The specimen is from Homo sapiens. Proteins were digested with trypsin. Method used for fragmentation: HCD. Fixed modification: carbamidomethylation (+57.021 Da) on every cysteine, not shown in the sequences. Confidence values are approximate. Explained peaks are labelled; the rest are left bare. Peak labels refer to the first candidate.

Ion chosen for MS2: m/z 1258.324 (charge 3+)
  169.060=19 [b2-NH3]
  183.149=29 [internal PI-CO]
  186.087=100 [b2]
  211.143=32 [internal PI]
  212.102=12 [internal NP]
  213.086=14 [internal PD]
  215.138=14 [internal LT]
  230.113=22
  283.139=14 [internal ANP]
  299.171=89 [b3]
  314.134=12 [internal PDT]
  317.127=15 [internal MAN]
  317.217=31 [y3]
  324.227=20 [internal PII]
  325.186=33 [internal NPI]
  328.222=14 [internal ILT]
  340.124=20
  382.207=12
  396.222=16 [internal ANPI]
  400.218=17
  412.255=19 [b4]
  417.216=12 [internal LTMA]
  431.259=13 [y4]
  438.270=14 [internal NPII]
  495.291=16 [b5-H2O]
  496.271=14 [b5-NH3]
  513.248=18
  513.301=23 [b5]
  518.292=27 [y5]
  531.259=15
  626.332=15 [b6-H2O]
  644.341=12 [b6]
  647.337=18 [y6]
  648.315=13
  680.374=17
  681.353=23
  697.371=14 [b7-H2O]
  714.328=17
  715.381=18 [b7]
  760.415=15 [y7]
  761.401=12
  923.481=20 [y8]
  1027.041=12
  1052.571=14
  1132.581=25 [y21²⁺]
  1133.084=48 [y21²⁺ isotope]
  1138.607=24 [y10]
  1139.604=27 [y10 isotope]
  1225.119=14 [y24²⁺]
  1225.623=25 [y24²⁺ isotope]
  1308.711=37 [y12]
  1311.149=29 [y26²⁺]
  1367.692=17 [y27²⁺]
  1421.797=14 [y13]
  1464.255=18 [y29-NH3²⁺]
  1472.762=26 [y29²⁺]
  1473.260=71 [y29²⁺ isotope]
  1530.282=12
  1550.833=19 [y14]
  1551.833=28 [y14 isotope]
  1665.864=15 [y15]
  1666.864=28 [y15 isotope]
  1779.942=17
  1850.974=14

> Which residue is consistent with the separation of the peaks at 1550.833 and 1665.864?
Delta = 115.031; match: aspartate (D) (residue mass 115.027).

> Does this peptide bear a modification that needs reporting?
Yes. To report: deamidation on N13.

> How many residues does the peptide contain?
Number of residues: 37.

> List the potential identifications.
GQILTMANPIIGN[+0.9840]GGAPDTTALDELGLSKYLESNGIK
Assignment confidence: 90%

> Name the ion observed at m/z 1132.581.
m/z: 1132.581 | Ion: y21²⁺ | Description: the last 21 residues (PDTTALDELGLSKYLESNGIK), charge 2+

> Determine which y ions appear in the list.
y3, y4, y5, y6, y7, y8, y10, y12, y13, y14, y15, y21, y24, y26, y27 and y29.

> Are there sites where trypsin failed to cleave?
Yes; the enzyme missed 1, after K29.